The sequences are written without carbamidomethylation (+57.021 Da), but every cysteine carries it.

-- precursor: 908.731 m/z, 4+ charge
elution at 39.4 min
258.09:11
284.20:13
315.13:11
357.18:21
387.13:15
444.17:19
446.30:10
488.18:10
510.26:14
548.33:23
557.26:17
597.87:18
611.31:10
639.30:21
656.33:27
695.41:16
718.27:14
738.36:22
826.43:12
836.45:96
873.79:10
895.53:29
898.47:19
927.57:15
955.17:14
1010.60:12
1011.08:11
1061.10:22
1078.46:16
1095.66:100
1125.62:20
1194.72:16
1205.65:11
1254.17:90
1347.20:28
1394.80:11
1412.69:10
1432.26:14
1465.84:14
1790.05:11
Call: VLAENEIGIGEPCETTEPVKAAEVPAPIRDLSVK
ID confidence: high
Molecular formula: C158H263N41O54S
Explained intensity: 86%
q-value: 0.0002
Measured neutral mass: 3630.895 Da
Order taken from the database: V1-A3, E4-E6, G10-E11, T15-E17, P18-K20, A22-E23, P25-A26, P27-D30, L31-K34
Fragment ions: internal-PC 258.09, b(3) 284.20, internal-AEN 315.13, internal-NEI 357.18, internal-EPC 387.13, internal-AENE 444.17, y(4) 446.30, internal-PCET 488.18, b(5)-NH3 510.26, y(10)++ 548.33, y(11)++ 597.87, b(6)-NH3 639.30, b(6) 656.33, internal-PCETTE 718.27, b(8) 826.43, y(23)+++ 836.45, y(17)++ 895.53, y(25)+++ 898.47, y(8) 927.57, y(27)+++ 955.17, y(20)++ 1061.10, y(10) 1095.66, y(21)++ 1125.62, y(11) 1194.72, y(22)++ 1205.65, y(23)++ 1254.17, y(25)++ 1347.20, y(13) 1394.80, y(27)++ 1432.26, y(14) 1465.84, y(17) 1790.05

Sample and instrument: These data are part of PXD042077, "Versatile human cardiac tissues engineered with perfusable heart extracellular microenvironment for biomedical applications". The specimen is from Sus scrofa domesticus. Experimental condition: material: decellularized heart extracellular matrix hydrogel. Protease: trypsin. Spectra were acquired by HCD fragmentation; the instrument was Q Exactive HF.